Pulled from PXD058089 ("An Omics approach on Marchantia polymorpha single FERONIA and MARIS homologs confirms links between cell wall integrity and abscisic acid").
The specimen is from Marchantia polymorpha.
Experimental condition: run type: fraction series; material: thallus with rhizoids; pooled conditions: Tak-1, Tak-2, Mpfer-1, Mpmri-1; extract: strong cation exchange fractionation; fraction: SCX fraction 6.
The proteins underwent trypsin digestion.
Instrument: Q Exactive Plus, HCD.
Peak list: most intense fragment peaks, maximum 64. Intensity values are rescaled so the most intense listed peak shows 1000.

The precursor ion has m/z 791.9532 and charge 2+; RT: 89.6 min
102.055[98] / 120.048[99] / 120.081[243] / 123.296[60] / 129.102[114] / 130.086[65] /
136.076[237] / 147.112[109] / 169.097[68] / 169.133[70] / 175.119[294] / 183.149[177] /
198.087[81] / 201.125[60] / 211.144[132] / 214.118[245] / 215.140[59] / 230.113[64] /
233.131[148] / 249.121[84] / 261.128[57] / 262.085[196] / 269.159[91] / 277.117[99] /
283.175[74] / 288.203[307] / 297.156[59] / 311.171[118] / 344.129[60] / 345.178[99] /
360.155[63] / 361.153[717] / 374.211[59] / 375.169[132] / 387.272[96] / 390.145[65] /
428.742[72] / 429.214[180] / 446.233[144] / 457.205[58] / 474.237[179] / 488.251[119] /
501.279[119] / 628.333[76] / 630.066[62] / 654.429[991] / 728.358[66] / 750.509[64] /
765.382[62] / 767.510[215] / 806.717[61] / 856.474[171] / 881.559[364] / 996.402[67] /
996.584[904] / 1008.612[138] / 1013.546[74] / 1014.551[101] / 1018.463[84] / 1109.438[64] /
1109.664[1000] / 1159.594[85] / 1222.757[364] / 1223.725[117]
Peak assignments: y1 (175.119), y2 (288.203), y3 (387.272), y6 (654.429), y7 (767.510), y8 (881.559), y9 (996.584), y10 (1109.664), y11 (1222.757), b2 (214.118), b3 (361.153), b4 (474.237), b3-CH4SO (297.156), b3-NH3 (344.129), internal LP-CO (183.149), internal LP (211.144), internal M(ox)I-CO (233.131), internal M(ox)I (261.128), internal NM(ox) (262.085), internal M(ox)IL (374.211), internal NM(ox)I (375.169), internal NM(ox)IL (488.251)
Best hit: VNM(ox)ILDNLPVAVLR (99%)
Elemental formula: C70H123N19O20S; Calculated mass: 1581.8912 Da; Cleavages seen: 10 of 13; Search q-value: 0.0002; Neutral mass: 1581.892 Da; Residues whose order the peaks leave open: V1-N2, P9-A11